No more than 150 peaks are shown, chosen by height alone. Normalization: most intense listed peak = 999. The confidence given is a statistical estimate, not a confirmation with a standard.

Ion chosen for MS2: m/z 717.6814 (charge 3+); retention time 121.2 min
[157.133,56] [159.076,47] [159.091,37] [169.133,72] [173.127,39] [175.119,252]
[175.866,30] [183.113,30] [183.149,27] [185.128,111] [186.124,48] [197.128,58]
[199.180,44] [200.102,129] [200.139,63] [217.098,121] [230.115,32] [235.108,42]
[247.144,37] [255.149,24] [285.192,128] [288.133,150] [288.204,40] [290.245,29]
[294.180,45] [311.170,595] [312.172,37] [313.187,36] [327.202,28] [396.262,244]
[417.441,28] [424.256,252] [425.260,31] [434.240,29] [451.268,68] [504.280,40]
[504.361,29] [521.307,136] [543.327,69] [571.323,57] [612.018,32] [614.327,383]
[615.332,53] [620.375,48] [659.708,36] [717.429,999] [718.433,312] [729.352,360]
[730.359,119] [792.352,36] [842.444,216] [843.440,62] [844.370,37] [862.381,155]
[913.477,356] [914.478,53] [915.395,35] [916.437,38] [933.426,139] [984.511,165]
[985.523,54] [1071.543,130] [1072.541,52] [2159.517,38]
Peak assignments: AI-CO internal 157.13 | SA internal 159.08 | y1 175.12 | AI internal 185.13 | b3 200.10 | FS-H2O internal 217.10 | SAA internal 230.12 | FS internal 235.11 | a4 285.19 | y2 288.20 | b4 313.19 | y3-NH3 434.24 | y3 451.27 | y4 614.33 | y4+i 615.33 | y5 729.35 | y5+i 730.36 | y6 842.44 | y6+i 843.44 | b10-H2O 844.37 | b10 862.38 | y7 913.48 | y7+i 914.48 | b11-H2O 915.40 | b11 933.43 | y8 984.51 | y9 1071.54 | y9+i 1072.54
Putative peptide: AGAIGC[+57.0215]GGFAAFSAAIDYYLR, 99%
Chemical formula: C98H143N25O28S | Explained intensity: 47% | Backbone bonds with an ion: 13 of 20 | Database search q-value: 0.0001 | Species: Homo sapiens | Residues whose order the peaks leave open: A1-A3, G5-A10

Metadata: Material from Homo sapiens was analysed. Conditions of this sample: strain: HBLAK; material: cultured cells; genotype: empty vector control; health: benign urothelial; medium: CnT-Prime epithelial culture medium. Digestion was done with trypsin. The instrument in this experiment was Q Exactive; ions were fragmented by HCD.